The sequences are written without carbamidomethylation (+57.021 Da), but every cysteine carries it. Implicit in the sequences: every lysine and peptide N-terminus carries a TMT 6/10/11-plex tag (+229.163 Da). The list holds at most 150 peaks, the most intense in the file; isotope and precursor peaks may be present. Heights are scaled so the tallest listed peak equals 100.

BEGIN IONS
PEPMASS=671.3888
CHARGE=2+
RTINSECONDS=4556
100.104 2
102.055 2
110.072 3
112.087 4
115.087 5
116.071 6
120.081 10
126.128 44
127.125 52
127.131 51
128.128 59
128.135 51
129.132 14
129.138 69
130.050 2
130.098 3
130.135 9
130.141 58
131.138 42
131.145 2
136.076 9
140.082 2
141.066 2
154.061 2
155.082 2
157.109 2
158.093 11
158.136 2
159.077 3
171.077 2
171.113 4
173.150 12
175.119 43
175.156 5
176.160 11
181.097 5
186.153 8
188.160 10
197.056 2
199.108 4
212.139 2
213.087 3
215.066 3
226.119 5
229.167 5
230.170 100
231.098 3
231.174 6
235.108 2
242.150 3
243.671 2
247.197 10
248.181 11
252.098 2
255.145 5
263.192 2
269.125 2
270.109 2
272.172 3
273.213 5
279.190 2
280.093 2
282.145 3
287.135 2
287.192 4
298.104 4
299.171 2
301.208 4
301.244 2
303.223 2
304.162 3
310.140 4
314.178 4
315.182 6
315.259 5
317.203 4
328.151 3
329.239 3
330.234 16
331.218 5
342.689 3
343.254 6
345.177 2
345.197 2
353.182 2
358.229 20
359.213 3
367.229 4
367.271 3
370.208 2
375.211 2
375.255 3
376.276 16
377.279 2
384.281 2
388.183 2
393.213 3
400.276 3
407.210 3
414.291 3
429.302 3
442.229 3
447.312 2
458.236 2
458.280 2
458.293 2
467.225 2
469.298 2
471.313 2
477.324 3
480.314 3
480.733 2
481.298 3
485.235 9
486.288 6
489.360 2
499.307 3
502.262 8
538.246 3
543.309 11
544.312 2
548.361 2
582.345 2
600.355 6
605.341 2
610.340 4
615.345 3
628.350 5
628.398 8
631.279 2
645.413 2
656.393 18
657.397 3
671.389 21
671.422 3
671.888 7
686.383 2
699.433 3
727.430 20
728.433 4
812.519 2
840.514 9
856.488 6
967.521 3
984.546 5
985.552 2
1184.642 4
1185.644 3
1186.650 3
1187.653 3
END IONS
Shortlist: {"QQGLALPTER": "almost certain"}
Modifications: only the fixed ones
Elemental formula: C55[13C]4H101N16[15N]O18
Calculated monoisotopic mass: 1340.7615 Da
Precursor mass error: +1.1 ppm
Order not shown by the fragments: P7-T8
Assigned peaks: E immonium at 102.055, R-NH3 immonium at 112.087, tag reporter at 126.128, tag reporter at 127.125, tag reporter at 127.131, tag reporter at 128.128, tag reporter at 128.135, tag reporter at 129.132, tag reporter at 129.138, tag reporter at 130.135, tag reporter at 130.141, tag reporter at 131.138, tag reporter at 131.145, y1-H2O at 157.109, y1-NH3 at 158.093, y1 at 175.119, tag ion at 230.170, tag ion M+1 at 231.174, int. GLA at 242.150, y2-NH3 at 287.135, y5-H2O(2+) at 299.171, y2 at 304.162, int. PTE-H2O at 310.140, int. PTE at 328.151, a1 at 330.234, b1 at 358.229, int. QGLA at 370.208, y3-NH3 at 388.183, a2 at 458.293, y4-NH3 at 485.235, b2 at 486.288, y4 at 502.262, b3 at 543.309, b3 M+1 at 544.312, y5 at 615.345, a4 at 628.398, b4 at 656.393, b4 M+1 at 657.397, precursor(2+) at 671.389, precursor(2+) M+1 at 671.888, y6 at 686.383, a5 at 699.433, b5 at 727.430, b5 M+1 at 728.433, a6 at 812.519, b6 at 840.514, y8 at 856.488, y9-NH3 at 967.521, y9 at 984.546, y9 M+1 at 985.552

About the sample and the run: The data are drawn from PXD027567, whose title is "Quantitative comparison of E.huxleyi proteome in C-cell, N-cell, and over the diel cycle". Origin (species): Emiliania huxleyi. Peptides were generated by digestion with trypsin. Note that the data were acquired on Q Exactive HF with HCD fragmentation.